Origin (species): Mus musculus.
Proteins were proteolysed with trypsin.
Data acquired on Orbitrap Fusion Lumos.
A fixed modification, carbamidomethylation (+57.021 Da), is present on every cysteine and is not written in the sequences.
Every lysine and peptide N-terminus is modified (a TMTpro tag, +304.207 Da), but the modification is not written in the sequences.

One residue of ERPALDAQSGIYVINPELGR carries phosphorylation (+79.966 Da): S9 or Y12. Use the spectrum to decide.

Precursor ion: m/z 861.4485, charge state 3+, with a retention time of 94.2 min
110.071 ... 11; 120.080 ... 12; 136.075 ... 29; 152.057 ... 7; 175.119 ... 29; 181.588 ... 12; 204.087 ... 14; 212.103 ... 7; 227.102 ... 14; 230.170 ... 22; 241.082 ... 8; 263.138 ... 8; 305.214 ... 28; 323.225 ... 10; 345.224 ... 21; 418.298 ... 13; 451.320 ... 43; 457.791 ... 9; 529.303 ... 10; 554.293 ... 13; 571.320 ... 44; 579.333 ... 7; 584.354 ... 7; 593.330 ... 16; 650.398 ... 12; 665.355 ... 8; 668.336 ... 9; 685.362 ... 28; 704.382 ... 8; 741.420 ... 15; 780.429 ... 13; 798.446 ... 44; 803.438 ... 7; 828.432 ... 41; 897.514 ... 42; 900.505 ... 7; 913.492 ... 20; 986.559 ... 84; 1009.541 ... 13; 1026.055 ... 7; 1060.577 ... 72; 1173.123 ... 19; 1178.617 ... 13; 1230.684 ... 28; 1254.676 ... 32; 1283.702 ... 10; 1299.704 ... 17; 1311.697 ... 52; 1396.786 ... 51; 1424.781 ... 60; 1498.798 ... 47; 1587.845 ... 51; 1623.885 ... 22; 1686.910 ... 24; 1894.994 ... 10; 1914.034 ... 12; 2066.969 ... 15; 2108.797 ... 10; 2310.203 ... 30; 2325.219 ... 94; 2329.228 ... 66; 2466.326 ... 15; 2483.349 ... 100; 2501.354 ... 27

Ion evidence (y9 at 1060.577 and y11 at 1230.684) fits S9, not Y12. So it is S9: ERPALDAQS[+79.9663]GIYVINPELGR.

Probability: 0.98
Fragment assignments: 175.119 is y1 | 345.224 is y3 | 571.320 is y5 | 685.362 is y6 | 798.446 is y7 | 897.514 is y8 | 1060.577 is y9 | 1230.684 is y11 | 986.559 is b6 | 529.303 is b7²⁺ | 593.330 is b8²⁺ | 554.293 is y5-NH3 | 668.336 is y6-NH3 | 780.429 is y7-H2O | 1299.704 is y12-H3PO4 | 1498.798 is y14-H3PO4 | 1894.994 is y18-H3PO4 | 1026.055 is y19-H3PO4²⁺ | 741.420 is b4-NH3 | 1254.676 is b9-H3PO4 | 1311.697 is b10-H3PO4 | 1424.781 is b11-H3PO4 | 1587.845 is b12-H3PO4 | 1686.910 is b13-H3PO4 | 900.505 is b14-H3PO4²⁺ | 1914.034 is b15-H3PO4 | 212.103 is int. NP | 227.102 is int. PE | 263.138 is int. YV | 136.075 is imm(Y) | 305.214 is tag ion